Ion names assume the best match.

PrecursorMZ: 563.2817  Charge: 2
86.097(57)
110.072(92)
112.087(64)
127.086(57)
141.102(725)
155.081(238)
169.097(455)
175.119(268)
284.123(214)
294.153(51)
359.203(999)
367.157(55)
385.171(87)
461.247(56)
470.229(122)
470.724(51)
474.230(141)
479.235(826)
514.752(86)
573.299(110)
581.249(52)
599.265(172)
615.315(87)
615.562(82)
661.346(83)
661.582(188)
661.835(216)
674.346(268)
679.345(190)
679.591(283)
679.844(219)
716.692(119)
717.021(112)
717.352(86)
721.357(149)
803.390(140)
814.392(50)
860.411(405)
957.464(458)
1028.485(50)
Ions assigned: 359.203 -> y(3); 479.235 -> y(9)^2+; 141.102 -> a(2); 957.464 -> y(9); 169.097 -> b(2); 860.411 -> y(8); 175.119 -> y(1); 674.346 -> y(6); 155.081 -> int PG; 284.123 -> int PGE; 599.265 -> int PGETVD; 474.230 -> y(4); 803.390 -> y(7); 470.229 -> y(9)-H2O^2+; 573.299 -> y(5); 385.171 -> int PGET; 514.752 -> y(10)^2+; 112.087 -> Imm-R-NH3; 127.086 -> int PG-CO; 470.724 -> y(9)-NH3^2+
Likeliest peptide: PAPGETVDPSR
Estimated confidence: 0.99
Competing matches: n/a
Mods: none; Error: +2.3 ppm; Backbone bonds with an ion: 9 of 10; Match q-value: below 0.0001; Taxon: Frankia alni

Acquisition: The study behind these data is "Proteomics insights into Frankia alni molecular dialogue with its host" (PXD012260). Sample origin: Frankia alni ACN14a. Recorded for this sample: strain: ACN14a. Proteolysis: trypsin. The experiment used Q Exactive as its mass spectrometer.